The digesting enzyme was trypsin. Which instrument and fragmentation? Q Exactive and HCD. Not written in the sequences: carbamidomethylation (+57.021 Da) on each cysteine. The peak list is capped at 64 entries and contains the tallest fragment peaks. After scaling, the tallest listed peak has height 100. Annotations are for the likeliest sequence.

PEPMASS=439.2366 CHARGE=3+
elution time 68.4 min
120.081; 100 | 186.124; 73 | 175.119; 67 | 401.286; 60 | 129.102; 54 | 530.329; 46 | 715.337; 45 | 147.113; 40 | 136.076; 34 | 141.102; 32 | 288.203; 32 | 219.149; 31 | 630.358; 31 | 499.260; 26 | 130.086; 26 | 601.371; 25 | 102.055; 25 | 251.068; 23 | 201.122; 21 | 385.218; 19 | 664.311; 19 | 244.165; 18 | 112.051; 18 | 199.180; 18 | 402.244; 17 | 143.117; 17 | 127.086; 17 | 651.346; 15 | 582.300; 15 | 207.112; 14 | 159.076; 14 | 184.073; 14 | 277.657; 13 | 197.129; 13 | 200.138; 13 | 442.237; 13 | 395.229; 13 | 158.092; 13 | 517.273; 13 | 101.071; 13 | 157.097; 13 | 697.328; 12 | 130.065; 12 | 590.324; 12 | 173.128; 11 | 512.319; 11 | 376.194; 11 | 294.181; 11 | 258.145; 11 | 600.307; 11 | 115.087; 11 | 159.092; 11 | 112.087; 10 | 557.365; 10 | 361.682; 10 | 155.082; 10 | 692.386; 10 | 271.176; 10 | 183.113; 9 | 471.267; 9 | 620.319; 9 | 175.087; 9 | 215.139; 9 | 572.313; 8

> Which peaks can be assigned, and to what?
Imm-E 102.06
Imm-R-NH3 112.09
b2-NH3 2+ 127.09
y1-NH3 158.09
y1 175.12
y2-NH3 271.18
y2 288.20
b3 385.22
y3 401.29
b4 442.24
a5 471.27
b5 499.26
y4-H2O 512.32
y4 530.33
a6 572.31
b6-H2O 582.30
b6 600.31
y5 601.37
b7-H2O 697.33
b7 715.34

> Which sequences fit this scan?
RLDGGTDAELLR [confident, 99%]

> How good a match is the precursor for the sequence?
Theory gives m/z 439.2370; the error is then -0.9 ppm.

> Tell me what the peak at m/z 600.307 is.
m/z 600.307 is identified as b6, representing the first 6 residues (RLDGGT), charge 1+.

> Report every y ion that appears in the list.
y1, y2, y3, y4 and y5.

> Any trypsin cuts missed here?
n = 1; after R1.